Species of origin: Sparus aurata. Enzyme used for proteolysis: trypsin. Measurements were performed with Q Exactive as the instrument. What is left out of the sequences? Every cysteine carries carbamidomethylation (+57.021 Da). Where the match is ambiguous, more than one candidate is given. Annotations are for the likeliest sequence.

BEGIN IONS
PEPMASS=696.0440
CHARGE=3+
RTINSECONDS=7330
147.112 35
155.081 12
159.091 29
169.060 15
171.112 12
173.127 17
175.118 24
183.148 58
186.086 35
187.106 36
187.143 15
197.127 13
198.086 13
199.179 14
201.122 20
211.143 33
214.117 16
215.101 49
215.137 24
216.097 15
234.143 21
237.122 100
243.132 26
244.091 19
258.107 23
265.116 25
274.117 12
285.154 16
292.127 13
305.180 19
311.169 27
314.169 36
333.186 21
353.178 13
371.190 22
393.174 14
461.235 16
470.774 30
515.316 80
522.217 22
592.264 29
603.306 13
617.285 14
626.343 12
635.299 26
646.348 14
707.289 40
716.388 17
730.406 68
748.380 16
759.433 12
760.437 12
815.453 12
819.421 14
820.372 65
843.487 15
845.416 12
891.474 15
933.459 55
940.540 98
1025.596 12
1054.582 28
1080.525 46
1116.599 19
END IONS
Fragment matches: 147.112: y1 +K; 234.143: y2 +S; 305.180: y3 +A; 515.316: y5 +PL; 730.406: y7 +SQ; 843.487: y8 +I; 940.540: y9 +P; 470.774: y9²⁺; 1054.582: y10 +N; 265.116: b2 +TY; 393.174: b3 +Q; 522.217: b4 +E; 635.299: b5 +L; 748.380: b6 +I; 819.421: b7 +A; 933.459: b8 +N; 201.122: y4-NH3²⁺; 626.343: y6-NH3; 617.285: b5-H2O; 237.122: a2; 183.148: int(PI-CO); 186.086: int(AN); 198.086: int(SQ-H2O); 211.143: int(PI); 214.117: int(NV); 215.137: int(EL-CO); 216.097: int(SQ); 243.132: int(EL); 258.107: int(QE); 285.154: int(ANV); 292.127: int(YQ); 311.169: int(VNP); 353.178: int(QEL-H2O); 371.190: int(QEL)
Likeliest peptide: TYQELIANVNPISQPLASK, confident
Modifications: none
Molecular formula: C93H152N24O30
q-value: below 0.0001
From protein: H/ACA ribonucleoprotein complex subunit 2 (NHP2, A0A671TMP1)
Order taken from the database: T1-Y2, S13-Q14, P15-L16